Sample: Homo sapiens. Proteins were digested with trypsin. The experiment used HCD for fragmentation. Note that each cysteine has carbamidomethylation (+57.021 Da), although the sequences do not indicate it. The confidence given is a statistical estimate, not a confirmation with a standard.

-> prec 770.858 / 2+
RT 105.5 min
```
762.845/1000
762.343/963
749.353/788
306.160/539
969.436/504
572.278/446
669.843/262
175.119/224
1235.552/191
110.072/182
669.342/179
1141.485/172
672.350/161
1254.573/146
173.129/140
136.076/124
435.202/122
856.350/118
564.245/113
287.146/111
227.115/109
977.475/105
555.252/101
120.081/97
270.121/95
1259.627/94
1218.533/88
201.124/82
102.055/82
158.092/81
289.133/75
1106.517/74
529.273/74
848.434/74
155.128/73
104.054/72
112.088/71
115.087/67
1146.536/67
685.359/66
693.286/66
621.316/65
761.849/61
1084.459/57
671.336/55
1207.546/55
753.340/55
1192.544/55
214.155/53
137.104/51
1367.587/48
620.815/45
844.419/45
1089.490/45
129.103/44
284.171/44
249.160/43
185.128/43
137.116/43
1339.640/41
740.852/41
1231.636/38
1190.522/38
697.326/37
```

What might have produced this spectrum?
1. (+43.01)-SRLGDLYEEEMR	0.99

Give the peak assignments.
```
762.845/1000 [prec-NH3(2+) 13C]
762.343/963 [prec-NH3(2+)]
749.353/788 [none]
306.160/539 [y2]
969.436/504 [y7]
572.278/446 [b5]
669.843/262 [none]
175.119/224 [y1]
1235.552/191 [b10]
110.072/182 [none]
669.342/179 [none]
1141.485/172 [y9]
672.350/161 [none]
1254.573/146 [y10]
173.129/140 [none]
136.076/124 [Y immonium]
435.202/122 [y3]
856.350/118 [y6]
564.245/113 [y4]
287.146/111 [b2]
227.115/109 [none]
977.475/105 [b8]
555.252/101 [b5-NH3]
120.081/97 [none]
270.121/95 [b2-NH3]
1259.627/94 [none]
1218.533/88 [b10-NH3]
201.124/82 [none]
102.055/82 [E immonium]
158.092/81 [y1-NH3]
289.133/75 [y2-NH3]
1106.517/74 [b9]
529.273/74 [none]
848.434/74 [b7]
155.128/73 [none]
104.054/72 [M immonium]
112.088/71 [R-NH3 immonium]
115.087/67 [none]
1146.536/67 [none]
685.359/66 [b6]
693.286/66 [y5]
621.316/65 [none]
761.849/61 [prec-H2O(2+)]
1084.459/57 [y8]
671.336/55 [none]
1207.546/55 [none]
753.340/55 [none]
1192.544/55 [none]
214.155/53 [none]
137.104/51 [none]
1367.587/48 [none]
620.815/45 [none]
844.419/45 [none]
1089.490/45 [b9-NH3]
129.103/44 [none]
284.171/44 [none]
249.160/43 [none]
185.128/43 [none]
137.116/43 [none]
1339.640/41 [none]
740.852/41 [none]
1231.636/38 [none]
1190.522/38 [none]
697.326/37 [y11-NH3(2+)]
```

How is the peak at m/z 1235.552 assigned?
The annotation at m/z 1235.552 is b10, which stands for the first 10 residues (SRLGDLYEEE), charge 1+.

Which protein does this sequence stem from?
Vimentin (VIM, P08670), residues 144 to 155.